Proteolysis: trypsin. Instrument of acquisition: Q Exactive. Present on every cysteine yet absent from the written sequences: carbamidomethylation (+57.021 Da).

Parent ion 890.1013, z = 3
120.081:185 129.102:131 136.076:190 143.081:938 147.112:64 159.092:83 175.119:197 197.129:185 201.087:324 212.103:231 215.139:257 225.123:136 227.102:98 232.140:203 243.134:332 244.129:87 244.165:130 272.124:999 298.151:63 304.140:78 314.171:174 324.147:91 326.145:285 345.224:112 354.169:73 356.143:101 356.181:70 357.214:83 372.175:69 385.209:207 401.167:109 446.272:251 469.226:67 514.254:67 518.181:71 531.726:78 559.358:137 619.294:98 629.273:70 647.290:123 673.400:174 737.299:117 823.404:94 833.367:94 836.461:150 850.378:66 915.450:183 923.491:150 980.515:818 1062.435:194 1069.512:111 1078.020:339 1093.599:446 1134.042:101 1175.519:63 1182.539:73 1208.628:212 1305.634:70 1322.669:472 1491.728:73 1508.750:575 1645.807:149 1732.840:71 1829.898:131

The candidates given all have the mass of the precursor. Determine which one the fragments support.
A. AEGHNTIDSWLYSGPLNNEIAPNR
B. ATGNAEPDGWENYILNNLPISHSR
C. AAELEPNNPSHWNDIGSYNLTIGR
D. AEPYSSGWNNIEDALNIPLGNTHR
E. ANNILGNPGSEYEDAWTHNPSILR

Answer C: AAELEPNNPSHWNDIGSYNLTIGR. Matched b and y ion counts: 2 for A, 2 for B, 23 for C, 2 for D and 2 for E.

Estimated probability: 90%
Ion assignments: 272.124 b3, 143.081 b2, 980.515 y9, 1508.750 y13, 1322.669 y12, 1093.599 y10, 1078.020 y19 2+, 243.134 int. EL, 201.087 int. AE, 326.145 int. PNN, 215.139 int. LT, 446.272 y4, 212.103 int. PN, 1208.628 y11, 385.209 b4, 232.140 y2, 175.119 y1, 136.076 Y immonium, 197.129 int. LT-H2O, 915.450 y16 2+, 314.171 int. AEL, 673.400 y6, 836.461 y7, 923.491 y8, 1645.807 y14, 559.358 y5, 225.123 int. EL-H2O, 1829.898 y16, 647.290 int. PNNPSH, 737.299 int. PSHWND, 345.224 y3, 1069.512 y19-NH3 2+, 227.102 int. EP, 823.404 y14 2+, 324.147 int. HW, 244.129 a3, 159.092 W immonium, 357.214 a4, 354.169 int. ELE-H2O, 1491.728 y13-NH3, 1732.840 y15, 1305.634 y12-NH3, 372.175 int. ELE, 514.254 b5, 469.226 int. ELEP